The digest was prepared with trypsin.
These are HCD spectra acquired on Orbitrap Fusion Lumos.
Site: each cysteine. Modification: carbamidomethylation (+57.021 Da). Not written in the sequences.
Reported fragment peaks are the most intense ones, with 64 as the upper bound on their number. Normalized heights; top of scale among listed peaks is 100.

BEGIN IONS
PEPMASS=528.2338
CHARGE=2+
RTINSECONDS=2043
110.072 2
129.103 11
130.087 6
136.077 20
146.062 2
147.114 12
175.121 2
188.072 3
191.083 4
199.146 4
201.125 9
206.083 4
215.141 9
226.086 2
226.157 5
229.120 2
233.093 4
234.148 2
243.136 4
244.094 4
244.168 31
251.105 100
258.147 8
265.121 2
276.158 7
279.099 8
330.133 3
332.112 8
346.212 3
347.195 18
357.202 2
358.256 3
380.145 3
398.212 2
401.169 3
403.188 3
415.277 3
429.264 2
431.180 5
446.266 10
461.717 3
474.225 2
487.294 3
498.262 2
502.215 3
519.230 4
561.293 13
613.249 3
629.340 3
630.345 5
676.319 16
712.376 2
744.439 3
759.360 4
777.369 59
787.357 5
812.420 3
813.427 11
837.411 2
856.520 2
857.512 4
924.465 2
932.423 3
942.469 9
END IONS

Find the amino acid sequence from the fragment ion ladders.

The neutral mass calculated from the precursor m/z 528.2338 and charge 2+ is 1054.453 Da.

In the y series, reading runs from the C-terminus and begins at water plus a proton (19.018):
y1 147.114: +128.096 = K
y2 276.158: +129.044 = E
y3 347.195: +71.037 = A
y4 446.266: +99.071 = V
y5 561.293: +115.027 = D
y6 676.319: +115.026 = D
y7 777.369: +101.050 = T
Last y -> MH+ (whole peptide): 278.09 = a gap that may be D + Y, or F + M, or M + M(+15.99) (this step gives no order)

b ions in order from the N-terminus, measured from a proton (1.007):
b2 279.099: +278.092 = a gap that may be D + Y, or F + M, or M + M(+15.99) (this step gives no order)
b3 380.145: +101.046 = T

Result: [278.092]TDDVAEK, incomplete where a mass is shown.

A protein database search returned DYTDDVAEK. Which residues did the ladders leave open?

278.092 = DY (calculated 278.090)
Total: 1054.445 Da calculated, 1054.453 Da from the precursor.

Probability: 0.99
What each peak is: y1-H2O (129.103), y1-NH3 (130.087), imm Y (136.077), y1 (147.114), a2 (251.105), y2-H2O (258.147), int. YT (265.121), y2 (276.158), b2 (279.099), int. DDV (330.133), int. TDD (332.112), y3 (347.195), b3 (380.145), int. DDVA (401.169), int. TDDV (431.180), y4 (446.266), y8-H2O²⁺ (461.717), precursor-H2O²⁺ (519.230), y5 (561.293), y6 (676.319), y7-H2O (759.360), y7 (777.369)